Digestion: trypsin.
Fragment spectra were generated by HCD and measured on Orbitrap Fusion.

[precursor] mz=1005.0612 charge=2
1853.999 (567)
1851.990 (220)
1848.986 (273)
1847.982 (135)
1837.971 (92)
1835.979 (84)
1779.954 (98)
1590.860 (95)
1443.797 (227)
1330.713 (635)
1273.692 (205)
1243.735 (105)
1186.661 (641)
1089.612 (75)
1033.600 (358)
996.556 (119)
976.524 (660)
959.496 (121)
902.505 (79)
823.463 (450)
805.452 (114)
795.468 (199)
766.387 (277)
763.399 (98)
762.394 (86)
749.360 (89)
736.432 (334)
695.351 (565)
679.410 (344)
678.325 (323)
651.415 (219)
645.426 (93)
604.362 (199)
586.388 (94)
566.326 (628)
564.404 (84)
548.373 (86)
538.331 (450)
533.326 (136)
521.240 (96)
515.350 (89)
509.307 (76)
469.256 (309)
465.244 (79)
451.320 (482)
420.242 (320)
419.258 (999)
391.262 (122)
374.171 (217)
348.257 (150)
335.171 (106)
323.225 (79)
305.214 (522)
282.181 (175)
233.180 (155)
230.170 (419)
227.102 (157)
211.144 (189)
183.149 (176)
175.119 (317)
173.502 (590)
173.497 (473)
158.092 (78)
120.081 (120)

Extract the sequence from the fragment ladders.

For precursor m/z 1005.0612 and charge 2+: neutral mass 2008.108 Da.

Beginning at water plus a proton (19.018), read the y ions from the C-terminus:
y1 175.119: +156.101 = R
y3 469.256: +294.137 = perhaps F + F
y5 695.351: +226.095 = possibly E + P (order not shown)
y6 766.387: +71.036 = A
y8 976.524: +210.137 = possibly L/I + P (order not shown)
y9 1089.612: +113.088 = L/I
y10 1186.661: +97.049 = P
y11 1273.692: +87.031 = S
y12 1330.713: +57.021 = G
y13 1443.797: +113.084 = L/I
y14 1590.860: +147.063 = F
Last y ion to whole peptide (MH+): 418.26 = N with the terminal +304.21

b series, reading in from the N-terminus, initial value a proton (1.007):
b1 419.258: +418.251 = N with the terminal +304.21
b2 566.326: +147.068 = F
b3 679.410: +113.084 = L/I
b4 736.432: +57.022 = G
b5 823.463: +87.031 = S
b7 1033.600: +210.137 = possibly L/I + P (order not shown)
b9 1243.735: +210.135 = possibly L/I + P (order not shown)

What the steps support is [TMTpro]-NFLGSPL<210.135>A<226.095><294.137>R; they leave the rest open. Mass does not tell L from I, so L stands for either.

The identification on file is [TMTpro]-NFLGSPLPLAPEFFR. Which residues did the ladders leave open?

PL accounts for the 210.135 gap (calc. 210.137).
PE accounts for the 226.095 gap (calc. 226.095).
FF accounts for the 294.137 gap (calc. 294.137).
Whole peptide: calculated 2008.111 Da, measured 2008.108.

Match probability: 0.99
Annotated peaks:
120.081	immonium F
158.092	y1-NH3
175.119	y1
183.149	internal-PL-CO
211.144	internal-PL
227.102	internal-PE
282.181	internal-PLA
305.214	tag ion
374.171	internal-PEF
391.262	a1
419.258	b1
469.256	y3
521.240	internal-PEFF
538.331	a2
566.326	b2
651.415	a3
678.325	y5-NH3
679.410	b3
695.351	y5
736.432	b4
749.360	y6-NH3
766.387	y6
795.468	a5
805.452	b5-H2O
823.463	b5
902.505	b6-H2O
959.496	y8-NH3
976.524	y8
996.556	precursor-NH3^2
1033.600	b7
1089.612	y9
1186.661	y10
1243.735	b9
1273.692	y11
1330.713	y12
1443.797	y13
1590.860	y14